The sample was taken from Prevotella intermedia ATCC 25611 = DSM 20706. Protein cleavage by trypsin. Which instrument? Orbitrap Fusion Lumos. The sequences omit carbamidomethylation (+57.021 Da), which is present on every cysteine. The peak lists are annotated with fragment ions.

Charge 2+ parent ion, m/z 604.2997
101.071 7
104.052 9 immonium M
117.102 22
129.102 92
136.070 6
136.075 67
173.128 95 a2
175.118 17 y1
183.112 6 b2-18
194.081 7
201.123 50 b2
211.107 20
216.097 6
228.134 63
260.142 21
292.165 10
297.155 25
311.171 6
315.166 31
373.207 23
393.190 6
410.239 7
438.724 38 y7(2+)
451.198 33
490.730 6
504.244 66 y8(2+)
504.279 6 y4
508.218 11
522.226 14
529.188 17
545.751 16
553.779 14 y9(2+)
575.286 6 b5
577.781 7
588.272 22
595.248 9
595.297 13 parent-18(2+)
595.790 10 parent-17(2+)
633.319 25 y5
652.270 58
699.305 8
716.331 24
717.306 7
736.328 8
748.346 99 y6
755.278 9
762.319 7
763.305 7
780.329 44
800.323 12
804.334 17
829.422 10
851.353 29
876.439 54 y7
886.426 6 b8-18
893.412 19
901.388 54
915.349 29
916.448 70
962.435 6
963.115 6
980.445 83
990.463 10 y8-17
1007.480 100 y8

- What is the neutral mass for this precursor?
  By the relation M = (m/z − 1.00728) × 2, M is 1206.585 Da.

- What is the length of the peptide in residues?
  Residue count: 10.

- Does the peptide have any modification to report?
  Negative.

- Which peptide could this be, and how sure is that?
  TVMKDETVER
Confidence: 99%
Alternative assignments: -
Another precursor seems to contribute: VQSLQGSDM(+15.99)AR [z=2] - b2 228.134, b3 315.166, y3 393.190, y4 508.218, y5 595.248, y6 652.270, y7 780.329, y8 893.412, y9 980.445